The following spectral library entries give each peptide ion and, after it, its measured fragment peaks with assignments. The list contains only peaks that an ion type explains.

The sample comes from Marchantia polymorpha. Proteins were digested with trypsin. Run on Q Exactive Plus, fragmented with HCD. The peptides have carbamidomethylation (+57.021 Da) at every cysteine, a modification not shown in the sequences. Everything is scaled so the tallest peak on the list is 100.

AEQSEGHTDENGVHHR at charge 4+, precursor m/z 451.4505
101.071 22 immonium Q
102.055 48 immonium E
110.072 51 immonium H
173.092 100 a2
175.119 47 y1
189.087 8 int SE-CO
195.088 9 int GH
201.087 41 b2
217.082 8 int SE
225.122 36 y3(2+)
303.167 8 y5(2+)
312.178 35 y2
360.189 11 y6(2+)
401.186 7 y10(3+)
420.194 17 y11(3+)
424.712 9 y7(2+)
449.237 55 y3
492.219 21 y13(3+)
532.747 25 y9(2+)
548.305 7 y4
601.278 10 y10(2+)
605.325 16 y5
629.787 14 y11(2+)
719.368 7 y6
737.823 10 y13(2+)
Certainty: 0.99

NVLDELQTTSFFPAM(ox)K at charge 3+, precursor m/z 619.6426
101.071 14 immonium Q
120.080 61 immonium F
129.102 14 y1-H2O
130.086 13 y1-NH3
141.101 10 int PA-CO
147.113 21 y1
169.096 14 int PA
186.123 100 a2
214.118 47 b2
229.117 12 int LD
242.149 45 int LQ
245.076 11 int DE
294.146 12 y2
358.159 24 int LDE
398.239 21 y4-CH4SO
462.236 72 y4
571.268 9 b5
609.305 24 y5
684.345 9 b6
756.370 11 y6
779.407 8 y7-CH4SO
843.400 16 y7
880.448 8 y8-CH4SO
944.441 8 y8
981.494 9 y9-CH4SO
1045.487 8 y9
Certainty: 0.99

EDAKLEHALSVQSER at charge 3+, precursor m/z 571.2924
102.055 15 a1
110.072 41 immonium H
175.119 24 y1
217.081 9 a2
227.066 12 b2-H2O
245.077 12 b2
391.193 17 y3
403.195 62 b7-H2O(2+)
412.200 32 b7(2+)
438.714 29 b8-H2O(2+)
447.719 19 b8(2+)
489.935 7 y13(3+)
495.254 7 b9-H2O(2+)
502.224 8 y4-NH3
513.770 16 y9(2+)
519.252 38 y4
538.772 9 b10-H2O(2+)
539.277 10 b5-H2O
565.288 31 precursor-H2O(3+)
618.320 27 y5
634.829 10 y11(2+)
668.323 14 b6-H2O
698.879 7 y12(2+)
705.351 100 y6
734.399 14 y13(2+)
805.381 9 b7-H2O
818.436 55 y7
876.416 10 b8-H2O
889.473 31 y8
Certainty: 0.99

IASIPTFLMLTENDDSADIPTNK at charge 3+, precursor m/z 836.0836
104.053 7 immonium M
120.081 11 immonium F
129.102 7 y1-H2O
157.134 10 a2
173.128 5 int SI-CO
183.150 4 int IP-CO
185.128 12 b2
201.123 6 int SI
211.144 4 int IP
254.150 23 b3-H2O
261.156 11 y2
272.159 12 b3
328.165 4 int PTF-H2O
346.176 5 int PTF
362.205 5 y3
367.234 10 b4-H2O
441.247 12 y4-H2O
442.232 4 y4-NH3
459.256 100 y4
572.342 13 y5
590.299 8 int PTFLM
687.369 7 y6
703.386 8 int PTFLML
712.403 6 b7-H2O
758.407 5 y7
845.434 7 y8
956.525 6 b9-H2O
1075.485 5 y10
1189.524 10 y11
1318.574 5 y12
1419.617 5 y13
Certainty: 0.99